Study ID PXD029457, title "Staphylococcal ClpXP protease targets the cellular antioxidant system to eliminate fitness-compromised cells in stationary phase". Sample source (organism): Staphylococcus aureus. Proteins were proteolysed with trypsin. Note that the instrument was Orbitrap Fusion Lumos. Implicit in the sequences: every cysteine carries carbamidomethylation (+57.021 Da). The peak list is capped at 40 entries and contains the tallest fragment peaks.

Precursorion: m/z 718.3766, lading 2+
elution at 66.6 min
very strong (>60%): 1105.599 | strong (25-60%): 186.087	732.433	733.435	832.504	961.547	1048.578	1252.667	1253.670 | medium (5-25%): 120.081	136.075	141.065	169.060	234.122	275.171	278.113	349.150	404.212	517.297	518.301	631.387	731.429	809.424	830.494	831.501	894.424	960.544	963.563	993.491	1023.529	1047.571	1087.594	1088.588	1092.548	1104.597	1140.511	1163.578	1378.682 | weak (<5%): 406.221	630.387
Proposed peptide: ANFGSEVTILEGAK, 99%
PTMs: none
Molecular formula: C63H102N16O22
Precursor error: +2.2 ppm
Matched intensity: 20%
Neutral mass: 1434.739 Da
Identified fragments: 120.081 [imm(F)]; 169.060 [b2-NH3]; 186.087 [b2]; 275.171 [y3]; 404.212 [y4]; 517.297 [y5]; 630.387 [y6]; 731.429 [y7]; 830.494 [y8]